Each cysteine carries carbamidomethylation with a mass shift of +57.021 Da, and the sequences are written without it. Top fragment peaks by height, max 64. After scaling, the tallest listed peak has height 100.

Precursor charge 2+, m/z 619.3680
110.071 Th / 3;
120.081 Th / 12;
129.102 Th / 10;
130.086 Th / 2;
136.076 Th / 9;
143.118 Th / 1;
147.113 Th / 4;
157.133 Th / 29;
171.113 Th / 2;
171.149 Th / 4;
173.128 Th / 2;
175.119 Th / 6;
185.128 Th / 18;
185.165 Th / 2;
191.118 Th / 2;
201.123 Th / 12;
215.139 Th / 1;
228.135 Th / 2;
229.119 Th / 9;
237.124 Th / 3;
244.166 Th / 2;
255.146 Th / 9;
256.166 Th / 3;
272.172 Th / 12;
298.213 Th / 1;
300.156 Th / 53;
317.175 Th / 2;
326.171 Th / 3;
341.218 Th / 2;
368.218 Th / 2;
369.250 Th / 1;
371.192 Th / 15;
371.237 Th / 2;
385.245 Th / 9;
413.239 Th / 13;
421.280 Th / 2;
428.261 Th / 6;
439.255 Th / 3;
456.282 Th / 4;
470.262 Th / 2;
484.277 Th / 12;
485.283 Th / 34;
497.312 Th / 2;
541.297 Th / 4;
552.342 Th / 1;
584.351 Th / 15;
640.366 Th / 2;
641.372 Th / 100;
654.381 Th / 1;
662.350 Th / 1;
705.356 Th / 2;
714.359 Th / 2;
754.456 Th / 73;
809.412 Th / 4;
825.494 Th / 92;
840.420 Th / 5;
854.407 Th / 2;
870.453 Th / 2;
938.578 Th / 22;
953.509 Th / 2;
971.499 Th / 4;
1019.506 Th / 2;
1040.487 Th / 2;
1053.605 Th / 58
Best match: AIDIALGVGGVPR (very high)
Modifications: none | Error: +2.0 ppm | Backbone bonds with an ion: 11 of 12 | Measured neutral mass: 1236.721 Da | Cleavage: one end was not made by the enzyme | Order not fixed by the main ion series: A1-I2
Labelled peaks: int. LG-CO = 143.118 | a2 = 157.133 | int. LG = 171.113 | y1 = 175.119 | b2 = 185.128 | int. ID-CO = 201.123 | int. ID = 229.119 | y2-NH3 = 255.146 | y2 = 272.172 | int. IAL = 298.213 | b3 = 300.156 | int. ALGV = 341.218 | y3 = 371.237 | a4 = 385.245 | b4 = 413.239 | y4 = 428.261 | a5 = 456.282 | b5 = 484.277 | y5 = 485.283 | y6 = 584.351 | y7 = 641.372 | b7 = 654.381 | y8 = 754.456 | y9 = 825.494 | y10 = 938.578 | y11 = 1053.605

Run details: For digestion, trypsin was used. Measurements were performed with Orbitrap Exploris 480 as the instrument.